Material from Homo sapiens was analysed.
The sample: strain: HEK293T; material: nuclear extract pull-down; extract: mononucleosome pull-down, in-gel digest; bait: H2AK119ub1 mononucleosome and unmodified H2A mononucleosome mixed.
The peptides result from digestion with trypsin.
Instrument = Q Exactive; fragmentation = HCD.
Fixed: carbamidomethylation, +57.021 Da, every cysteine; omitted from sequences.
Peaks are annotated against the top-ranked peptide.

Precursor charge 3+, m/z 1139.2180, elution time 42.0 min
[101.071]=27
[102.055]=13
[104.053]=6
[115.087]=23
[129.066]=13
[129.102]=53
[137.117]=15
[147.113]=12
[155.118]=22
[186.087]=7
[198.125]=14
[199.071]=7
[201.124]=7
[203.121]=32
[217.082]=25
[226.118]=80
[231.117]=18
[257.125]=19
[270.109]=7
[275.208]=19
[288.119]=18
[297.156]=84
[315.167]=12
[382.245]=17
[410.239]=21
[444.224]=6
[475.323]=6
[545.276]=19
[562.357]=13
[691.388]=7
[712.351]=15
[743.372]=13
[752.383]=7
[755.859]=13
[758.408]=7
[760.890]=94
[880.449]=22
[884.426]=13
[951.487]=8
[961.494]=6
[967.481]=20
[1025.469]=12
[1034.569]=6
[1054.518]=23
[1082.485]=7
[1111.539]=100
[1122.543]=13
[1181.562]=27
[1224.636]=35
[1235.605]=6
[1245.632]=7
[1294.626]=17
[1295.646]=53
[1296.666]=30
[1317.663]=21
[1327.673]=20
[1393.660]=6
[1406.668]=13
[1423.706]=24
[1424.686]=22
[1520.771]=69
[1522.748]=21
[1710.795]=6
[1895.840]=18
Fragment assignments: Q immonium (101.071), E immonium (102.055), M immonium (104.053), int. AG (129.066), y1-H2O (129.102), y1 (147.113), int. GQ (186.087), int. QP-CO (198.125), int. ES-H2O (199.071), int. SL (201.124), a2 (203.121), int. ES (217.082), int. QP (226.118), b2 (231.117), int. AGQ (257.125), int. SEA-H2O (270.109), y2 (275.208), int. SEA (288.119), int. PQA (297.156), int. SNL (315.167), int. PQAL (410.239), y4 (475.323), b5 (545.276), y5 (562.357), b13²⁺ (712.351), y15-NH3²⁺ (752.383), b14²⁺ (755.859), y15²⁺ (760.890), y8 (880.449), b17²⁺ (884.426), y9 (967.481), b9 (1025.469), y10 (1054.518), b10 (1082.485), y11 (1111.539), b11 (1181.562), y12 (1224.636), b12 (1294.626), y13 (1295.646), b13-NH3 (1406.668), b13 (1423.706), y15 (1520.771), b16 (1710.795)
Rank 1: VMSNLVEHN[Deamidated]GVLESEAGQPQALGSSGTCSSLKK, probability 95%
Modifications: deamidation on N9 | Elemental formula: C141H235N41O53S2 | Monoisotopic mass: 3414.6395 Da | Mass error: -2.2 ppm | Share of listed intensity explained: 79% | Backbone bonds with an ion: 21 of 32